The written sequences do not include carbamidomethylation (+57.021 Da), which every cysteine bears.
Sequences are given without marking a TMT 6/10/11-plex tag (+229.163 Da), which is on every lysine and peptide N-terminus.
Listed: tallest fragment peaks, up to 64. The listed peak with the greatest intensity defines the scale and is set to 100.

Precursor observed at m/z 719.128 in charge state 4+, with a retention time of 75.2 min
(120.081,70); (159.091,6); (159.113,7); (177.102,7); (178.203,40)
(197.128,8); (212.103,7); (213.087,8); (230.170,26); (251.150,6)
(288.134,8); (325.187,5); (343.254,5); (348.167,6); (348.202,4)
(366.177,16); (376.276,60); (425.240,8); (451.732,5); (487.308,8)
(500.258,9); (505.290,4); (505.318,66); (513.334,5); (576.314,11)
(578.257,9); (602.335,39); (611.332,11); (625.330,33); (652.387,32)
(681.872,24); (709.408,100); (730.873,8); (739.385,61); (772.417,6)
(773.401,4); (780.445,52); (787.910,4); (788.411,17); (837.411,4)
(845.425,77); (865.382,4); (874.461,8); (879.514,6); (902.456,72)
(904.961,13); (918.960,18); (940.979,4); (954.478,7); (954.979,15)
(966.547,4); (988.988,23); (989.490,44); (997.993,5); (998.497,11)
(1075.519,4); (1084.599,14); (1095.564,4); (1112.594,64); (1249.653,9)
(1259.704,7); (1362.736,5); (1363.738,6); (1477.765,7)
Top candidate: LSGDWNPLHIDPDFASVAGFEK, 99%
Modifications: only the fixed ones
Intensity explained: 85%
Backbone bonds with an ion: 19 of 21
Taxon: Mus musculus
Measured neutral mass: 2872.483 Da
Order taken from the database: S2-G3, P7-L8
Annotated peaks: {"imm. F": 120.08, "imm. W": 159.09, "internal NP": 212.10, "internal DP": 213.09, "intact tag": 230.17, "internal LH": 251.15, "internal NPL": 325.19, "b1": 343.25, "internal PLH": 348.20, "internal HID": 366.18, "y1": 376.28, "b3": 487.31, "y2": 505.32, "internal PLHID": 576.31, "b4": 602.34, "b9++": 625.33, "y3": 652.39, "b10++": 681.87, "y4": 709.41, "b11-NH3++": 730.87, "b11++": 739.39, "y5": 780.45, "b12++": 787.91, "b5": 788.41, "b13++": 845.43, "a6": 874.46, "y6": 879.51, "b6": 902.46, "b14++": 918.96, "b15++": 954.48, "y7": 966.55, "b16-H2O++": 988.99, "b16-H2O++ M+1": 989.49, "b16++": 997.99, "b16++ M+1": 998.50, "a8": 1084.60, "b8-NH3": 1095.56, "b8": 1112.59, "b9": 1249.65, "b10": 1362.74, "b10 M+1": 1363.74, "b11": 1477.77}

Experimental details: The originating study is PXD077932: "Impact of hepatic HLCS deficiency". The sample was sourced from Mus musculus. Sample details: run type: fraction series; material: liver; genotype: Hlcs floxed; time: 24 h fasted; tmt mix: eGFP-injected control and iCre-injected Hlcs liver knockout; fraction: 10. Digest: trypsin. Note that the data were acquired on Orbitrap Fusion Lumos with HCD fragmentation.